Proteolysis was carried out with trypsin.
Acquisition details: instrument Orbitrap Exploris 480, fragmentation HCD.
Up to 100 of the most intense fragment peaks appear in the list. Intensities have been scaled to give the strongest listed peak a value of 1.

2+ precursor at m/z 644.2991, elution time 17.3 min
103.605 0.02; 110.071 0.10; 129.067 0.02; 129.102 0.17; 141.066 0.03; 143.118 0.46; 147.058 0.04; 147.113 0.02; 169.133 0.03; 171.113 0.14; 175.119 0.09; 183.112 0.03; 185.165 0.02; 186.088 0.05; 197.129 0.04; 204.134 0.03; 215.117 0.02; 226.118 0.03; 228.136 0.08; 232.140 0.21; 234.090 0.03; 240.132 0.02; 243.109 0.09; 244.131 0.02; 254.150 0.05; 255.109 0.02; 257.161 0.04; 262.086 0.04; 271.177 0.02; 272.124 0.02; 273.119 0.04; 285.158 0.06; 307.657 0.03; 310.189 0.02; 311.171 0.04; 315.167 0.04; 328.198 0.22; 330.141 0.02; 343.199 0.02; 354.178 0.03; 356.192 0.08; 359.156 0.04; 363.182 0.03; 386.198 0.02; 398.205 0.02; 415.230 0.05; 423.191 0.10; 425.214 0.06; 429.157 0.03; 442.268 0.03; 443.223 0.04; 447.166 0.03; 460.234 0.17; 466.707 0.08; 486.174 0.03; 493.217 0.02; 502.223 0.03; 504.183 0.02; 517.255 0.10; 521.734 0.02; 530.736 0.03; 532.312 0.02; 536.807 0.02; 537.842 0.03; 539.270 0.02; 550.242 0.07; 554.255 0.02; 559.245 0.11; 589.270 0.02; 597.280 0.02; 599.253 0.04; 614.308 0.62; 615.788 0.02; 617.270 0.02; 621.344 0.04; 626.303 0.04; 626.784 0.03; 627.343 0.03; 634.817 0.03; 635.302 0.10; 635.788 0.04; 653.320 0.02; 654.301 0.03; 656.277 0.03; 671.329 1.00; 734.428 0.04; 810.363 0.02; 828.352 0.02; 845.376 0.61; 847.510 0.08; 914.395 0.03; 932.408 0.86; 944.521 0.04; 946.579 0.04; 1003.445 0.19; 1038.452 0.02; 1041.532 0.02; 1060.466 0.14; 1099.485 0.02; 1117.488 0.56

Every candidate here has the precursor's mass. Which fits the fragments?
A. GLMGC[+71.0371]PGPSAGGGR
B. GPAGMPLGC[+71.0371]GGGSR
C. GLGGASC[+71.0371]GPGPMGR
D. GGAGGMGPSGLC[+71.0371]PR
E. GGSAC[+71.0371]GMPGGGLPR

C (GLGGASC[+71.0371]GPGPMGR).

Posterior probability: 0.90
Ions assigned:
| m/z | ion |
|---|---|
| 671.329 | y7 |
| 932.408 | y9 |
| 614.308 | y6 |
| 845.376 | y8 |
| 1117.488 | y12 |
| 143.118 | a2 |
| 328.198 | a5 |
| 232.140 | y2 |
| 1003.445 | y10 |
| 460.234 | y4 |
| 1060.466 | y11 |
| 171.113 | b2 |
| 559.245 | y12²⁺ |
| 517.255 | y5 |
| 423.191 | y8²⁺ |
| 175.119 | y1 |
| 228.136 | b3 |
| 466.707 | y9²⁺ |
| 356.192 | b5 |
| 550.242 | y12-H2O²⁺ |
| 425.214 | b6-H2O |
| 285.158 | b4 |
| 415.230 | a6 |
| 186.088 | int GGA |
| 635.788 | p-NH3²⁺ |
| 273.119 | int GGAS |
| 262.086 | int SC[+71.0371] |
| 443.223 | b6 |
| 257.161 | a4 |
| 654.301 | y7-NH3 |
| 502.223 | y10²⁺ |
| 363.182 | y3 |
| 914.395 | y9-H2O |
| 234.090 | int SC[+71.0371]-CO |
| 656.277 | b8-H2O |
| 530.736 | y11²⁺ |
| 493.217 | y10-H2O²⁺ |
| 617.270 | b7 |
| 615.788 | y13²⁺ |
| 1099.485 | y12-H2O |
| 597.280 | y6-NH3 |
| 810.363 | b10-H2O |
| 521.734 | y11-H2O²⁺ |
| 1038.452 | b12-H2O |
| 129.067 | int GA |